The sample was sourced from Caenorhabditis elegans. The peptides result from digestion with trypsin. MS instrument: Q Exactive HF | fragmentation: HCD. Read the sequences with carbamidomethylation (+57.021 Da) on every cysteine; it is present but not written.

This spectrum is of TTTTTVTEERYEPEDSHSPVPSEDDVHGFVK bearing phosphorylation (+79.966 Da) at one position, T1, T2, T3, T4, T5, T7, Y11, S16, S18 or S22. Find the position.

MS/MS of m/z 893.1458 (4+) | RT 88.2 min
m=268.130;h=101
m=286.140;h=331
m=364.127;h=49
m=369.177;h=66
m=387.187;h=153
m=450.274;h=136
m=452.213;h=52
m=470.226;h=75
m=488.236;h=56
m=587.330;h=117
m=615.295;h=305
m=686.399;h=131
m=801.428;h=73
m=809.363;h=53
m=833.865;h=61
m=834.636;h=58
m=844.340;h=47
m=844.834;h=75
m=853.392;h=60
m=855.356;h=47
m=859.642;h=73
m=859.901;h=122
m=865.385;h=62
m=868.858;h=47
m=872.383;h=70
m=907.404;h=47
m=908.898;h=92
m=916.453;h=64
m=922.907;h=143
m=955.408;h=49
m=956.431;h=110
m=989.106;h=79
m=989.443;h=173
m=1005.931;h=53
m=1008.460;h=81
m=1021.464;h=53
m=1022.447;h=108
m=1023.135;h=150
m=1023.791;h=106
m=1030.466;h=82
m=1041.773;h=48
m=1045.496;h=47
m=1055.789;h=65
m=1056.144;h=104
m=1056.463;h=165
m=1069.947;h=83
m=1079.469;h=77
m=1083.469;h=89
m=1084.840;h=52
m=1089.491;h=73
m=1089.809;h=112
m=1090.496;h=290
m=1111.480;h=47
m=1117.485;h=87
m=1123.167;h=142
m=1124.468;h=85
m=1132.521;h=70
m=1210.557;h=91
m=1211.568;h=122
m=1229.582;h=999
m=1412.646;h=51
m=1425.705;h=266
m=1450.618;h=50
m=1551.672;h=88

For y15^2 at 865.385 and b17^2 at 989.443, S18 gives a match and placement on S16 gives none. Modification at S18 explains y11^2 at 615.295, y11 at 1229.582 and y13 at 1425.705; modification at S22 does not. The signal assigned to y16^2 at 908.898, b17^2 at 989.443 and y19^2 at 1079.469 is compatible with S18 and not with Y11. The residue carrying it is S18: TTTTTVTEERYEPEDSHS[Phospho]PVPSEDDVHGFVK.

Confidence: 98%
Assigned peaks: 450.274 = y4, 587.330 = y5, 686.399 = y6, 801.428 = y7, 916.453 = y8, 1045.496 = y9, 1132.521 = y10, 1229.582 = y11, 615.295 = y11^2, 1425.705 = y13, 865.385 = y15^2, 908.898 = y16^2, 1079.469 = y19^2, 955.408 = y24^3, 989.106 = y25^3, 1055.789 = y27^3, 1089.491 = y28^3, 1123.167 = y29^3, 1412.646 = b12, 989.443 = b17^2, 1211.568 = y11-H2O, 859.901 = y16-H3PO4^2, 1030.466 = y19-H3PO4^2, 286.140 = b3-H2O, 387.187 = b4-H2O, 488.236 = b5-H2O, 1551.672 = b27-H2O^2, 364.127 = S[Phospho]PV internal